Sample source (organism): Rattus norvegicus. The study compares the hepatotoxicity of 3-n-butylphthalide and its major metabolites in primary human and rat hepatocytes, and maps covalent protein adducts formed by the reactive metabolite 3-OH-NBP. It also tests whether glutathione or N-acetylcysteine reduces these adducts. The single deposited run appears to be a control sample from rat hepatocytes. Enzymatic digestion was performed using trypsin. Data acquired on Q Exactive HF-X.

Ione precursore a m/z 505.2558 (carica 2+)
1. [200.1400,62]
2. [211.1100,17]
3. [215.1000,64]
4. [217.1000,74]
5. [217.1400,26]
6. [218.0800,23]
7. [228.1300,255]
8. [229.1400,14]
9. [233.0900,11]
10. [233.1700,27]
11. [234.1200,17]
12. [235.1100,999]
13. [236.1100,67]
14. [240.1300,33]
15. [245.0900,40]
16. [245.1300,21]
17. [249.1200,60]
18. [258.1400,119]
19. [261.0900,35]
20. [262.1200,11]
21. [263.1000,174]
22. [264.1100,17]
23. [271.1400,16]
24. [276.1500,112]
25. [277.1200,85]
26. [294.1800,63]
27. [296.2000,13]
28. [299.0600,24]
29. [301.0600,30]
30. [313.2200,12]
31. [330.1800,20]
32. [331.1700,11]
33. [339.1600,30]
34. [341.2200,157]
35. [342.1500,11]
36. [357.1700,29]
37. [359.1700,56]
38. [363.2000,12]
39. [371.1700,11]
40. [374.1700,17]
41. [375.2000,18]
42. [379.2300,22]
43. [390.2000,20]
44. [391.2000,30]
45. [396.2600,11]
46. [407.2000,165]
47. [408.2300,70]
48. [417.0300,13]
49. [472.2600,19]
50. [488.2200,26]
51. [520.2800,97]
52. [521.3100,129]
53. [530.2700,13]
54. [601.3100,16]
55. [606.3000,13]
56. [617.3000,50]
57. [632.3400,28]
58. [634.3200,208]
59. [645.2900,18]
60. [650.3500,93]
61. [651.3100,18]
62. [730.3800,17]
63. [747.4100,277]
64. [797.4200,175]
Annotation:
276.1500  y2 +EK
407.2000  y3 +M
520.2800  y4 +L
634.3200  y5 +N
747.4100  y6 +L
263.1000  b2 +DF
258.1400  y2-H2O
617.3000  y5-NH3
730.3800  y6-NH3
245.0900  b2-H2O
235.1100  a2
245.1300  internal-LM
261.0900  internal-ME
341.2200  internal-LNL
375.2000  internal-FLN
472.2600  internal-LNLM
488.2200  internal-NLME
Candidate: DFLNLMEK (secure)
Molecular formula: C45H72N10O14S
Precursor error: +2.0 ppm
Explained intensity: 57%
Bonds covered: 5 of 7
Neutral mass: 1008.497 Da